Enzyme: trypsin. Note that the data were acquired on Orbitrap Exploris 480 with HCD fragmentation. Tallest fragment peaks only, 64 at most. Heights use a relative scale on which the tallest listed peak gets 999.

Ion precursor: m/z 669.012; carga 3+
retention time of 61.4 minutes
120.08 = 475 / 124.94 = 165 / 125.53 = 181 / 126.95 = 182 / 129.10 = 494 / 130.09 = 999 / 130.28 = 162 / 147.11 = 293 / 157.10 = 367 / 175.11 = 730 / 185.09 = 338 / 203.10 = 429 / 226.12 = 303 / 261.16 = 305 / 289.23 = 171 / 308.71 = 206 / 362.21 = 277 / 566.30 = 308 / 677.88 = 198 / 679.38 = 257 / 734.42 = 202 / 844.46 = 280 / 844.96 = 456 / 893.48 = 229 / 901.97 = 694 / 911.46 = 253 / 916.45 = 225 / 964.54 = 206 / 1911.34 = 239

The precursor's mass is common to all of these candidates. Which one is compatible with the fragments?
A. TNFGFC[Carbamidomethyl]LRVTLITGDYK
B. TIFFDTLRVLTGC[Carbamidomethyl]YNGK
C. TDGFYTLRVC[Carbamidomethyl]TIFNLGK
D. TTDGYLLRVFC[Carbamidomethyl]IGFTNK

(D)

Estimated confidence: 99%
Peaks accounted for: 120.08 -> imm F, 129.10 -> y1-H2O, 130.09 -> y1-NH3, 147.11 -> y1, 175.11 -> a2, 185.09 -> b2-H2O, 203.10 -> b2, 261.16 -> y2, 362.21 -> y3, 566.30 -> y5, 677.88 -> y11^2, 679.38 -> y6, 734.42 -> y12^2, 844.46 -> y14^2, 844.96 -> y14^2+i, 901.97 -> y15^2